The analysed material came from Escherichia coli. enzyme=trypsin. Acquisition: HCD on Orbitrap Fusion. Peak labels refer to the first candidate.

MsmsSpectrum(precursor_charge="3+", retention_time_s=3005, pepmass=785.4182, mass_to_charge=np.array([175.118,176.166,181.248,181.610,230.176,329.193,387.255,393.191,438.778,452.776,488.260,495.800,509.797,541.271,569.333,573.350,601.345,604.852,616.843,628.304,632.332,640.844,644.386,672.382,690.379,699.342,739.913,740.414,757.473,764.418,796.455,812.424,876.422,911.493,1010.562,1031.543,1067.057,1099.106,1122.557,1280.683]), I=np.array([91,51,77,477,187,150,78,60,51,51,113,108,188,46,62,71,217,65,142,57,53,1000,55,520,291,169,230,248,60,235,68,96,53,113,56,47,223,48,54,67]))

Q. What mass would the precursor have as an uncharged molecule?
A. 2353.233 Da, the result of (m/z minus 1.00728) times 3.

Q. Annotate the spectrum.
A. 640.844 -> b7²⁺, 690.379 -> b8²⁺, 740.414 -> b9²⁺ iso1, 739.913 -> b9²⁺, 509.797 -> b5²⁺, 488.260 -> y9²⁺, 175.118 -> y1, 387.255 -> b3²⁺, 796.455 -> b10²⁺, 1280.683 -> b7, 393.191 -> y3, 876.422 -> y8, 632.332 -> b7-NH3²⁺, 452.776 -> b4²⁺

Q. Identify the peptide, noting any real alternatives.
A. [TMT6plex]-K[TMT6plex]GEMNFDVVIASPDAM[Oxidation]R (confidence 0.99)

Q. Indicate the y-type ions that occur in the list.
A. y1, y3, y8 and y9.

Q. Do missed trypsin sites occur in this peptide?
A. 1 altogether: after K1.

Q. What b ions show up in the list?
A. b3, b4, b5, b7, b8, b9 and b10.

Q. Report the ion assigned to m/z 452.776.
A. The annotation at m/z 452.776 is b4²⁺, which stands for the first 4 residues (KGEM), charge 2+.